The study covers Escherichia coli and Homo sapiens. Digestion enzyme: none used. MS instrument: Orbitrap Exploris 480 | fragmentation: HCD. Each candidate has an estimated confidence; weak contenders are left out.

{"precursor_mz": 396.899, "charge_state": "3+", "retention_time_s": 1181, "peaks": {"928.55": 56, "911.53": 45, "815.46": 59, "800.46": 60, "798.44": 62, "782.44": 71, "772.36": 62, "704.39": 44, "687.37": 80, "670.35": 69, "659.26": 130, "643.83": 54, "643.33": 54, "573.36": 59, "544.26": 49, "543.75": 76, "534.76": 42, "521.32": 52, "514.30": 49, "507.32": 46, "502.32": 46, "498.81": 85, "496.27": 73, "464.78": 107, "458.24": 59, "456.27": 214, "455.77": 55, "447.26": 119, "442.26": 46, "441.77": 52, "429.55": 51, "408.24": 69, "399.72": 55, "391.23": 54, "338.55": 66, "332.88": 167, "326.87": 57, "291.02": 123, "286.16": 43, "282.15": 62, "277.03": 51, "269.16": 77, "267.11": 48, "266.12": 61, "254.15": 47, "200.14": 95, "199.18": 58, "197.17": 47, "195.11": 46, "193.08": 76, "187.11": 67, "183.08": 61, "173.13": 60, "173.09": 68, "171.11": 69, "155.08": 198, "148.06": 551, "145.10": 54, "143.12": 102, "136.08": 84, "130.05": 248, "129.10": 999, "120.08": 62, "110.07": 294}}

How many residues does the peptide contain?
Number of residues: 10.

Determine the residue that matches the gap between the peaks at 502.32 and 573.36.
The spacing of 71.04 matches alanine (A), whose residue mass is 71.04.

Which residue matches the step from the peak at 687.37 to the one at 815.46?
Between the peaks lies a gap of 128.09, matching lysine (K), for which the residue mass is 128.09.

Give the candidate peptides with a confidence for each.
KKEETAKLIE
Chance of being right: 0.99

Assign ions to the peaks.
129.10: b2(2+) | 148.06: y1 | 130.05: y1-H2O | 456.27: b8-NH3(2+) | 155.08: int. TA-H2O | 464.78: b8(2+) | 200.14: int. AK | 687.37: b6 | 408.24: b7(2+) | 670.35: b6-NH3 | 173.09: int. TA | 798.44: b7-NH3 | 458.24: y8-NH3(2+) | 573.36: y5 | 815.46: b7 | 928.55: b8 | 399.72: b7-NH3(2+) | 455.77: b8-H2O(2+) | 391.23: prec-NH3(3+) | 145.10: int. TA-CO | 521.32: b9(2+) | 502.32: y4 | 911.53: b8-NH3

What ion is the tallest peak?
The ion observed at m/z 129.10 is b2(2+). It represents the first 2 residues (KK), charge 2+.

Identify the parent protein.
Elongation factor 2 (EEF2, P13639, Homo sapiens), residues 308 to 317.